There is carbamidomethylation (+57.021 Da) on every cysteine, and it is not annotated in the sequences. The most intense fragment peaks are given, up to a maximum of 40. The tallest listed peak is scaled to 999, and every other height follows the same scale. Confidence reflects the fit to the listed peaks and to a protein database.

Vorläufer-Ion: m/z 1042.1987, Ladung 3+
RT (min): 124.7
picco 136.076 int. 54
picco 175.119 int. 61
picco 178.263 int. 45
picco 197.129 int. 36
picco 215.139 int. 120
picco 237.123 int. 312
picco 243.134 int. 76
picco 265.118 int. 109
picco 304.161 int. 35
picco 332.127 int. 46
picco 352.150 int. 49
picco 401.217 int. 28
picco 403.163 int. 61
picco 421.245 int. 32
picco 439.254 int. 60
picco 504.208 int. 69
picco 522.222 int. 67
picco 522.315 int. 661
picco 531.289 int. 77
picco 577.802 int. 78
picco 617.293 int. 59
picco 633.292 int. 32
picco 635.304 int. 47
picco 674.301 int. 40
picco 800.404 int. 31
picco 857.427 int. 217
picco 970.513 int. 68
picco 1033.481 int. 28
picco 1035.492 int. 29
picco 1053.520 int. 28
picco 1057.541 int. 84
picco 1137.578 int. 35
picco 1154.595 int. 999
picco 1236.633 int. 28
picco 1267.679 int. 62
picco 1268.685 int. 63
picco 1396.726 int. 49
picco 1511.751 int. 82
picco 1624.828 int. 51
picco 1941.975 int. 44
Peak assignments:
immonium Y	136.08
y1	175.12
internal TI-H2O	197.13
internal TI	215.14
a2	237.12
internal EI	243.13
b2	265.12
b3	352.15
b5-H2O	522.22
y4	522.32
y10++	577.80
internal PSIGYD	633.29
b6-H2O	635.30
y6	800.40
y7	857.43
y8	970.51
b10-H2O	1053.52
y9	1057.54
y10-NH3	1137.58
y10	1154.60
y22++	1236.63
y11	1267.68
y11 iso1	1268.69
y12	1396.73
y13	1511.75
y14	1624.83
Call: TYSSTIFLSAISTQLDEIPSIGYDPHLR 99%
Modifications: none; Mass error: -0.7 ppm; Share of listed intensity explained: 84%; Cleavages seen: 14 of 27; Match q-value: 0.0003

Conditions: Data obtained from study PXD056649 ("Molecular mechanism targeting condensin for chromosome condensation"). The sample was obtained from Saccharomyces cerevisiae. Sample conditions: material: recombinant full-length Sgo1 with condensin holo-complex; treatment: BS3 crosslinking; extract: gel band, GluC then trypsin digest. Proteolytic enzyme: trypsin. Recorded on Orbitrap Fusion Lumos.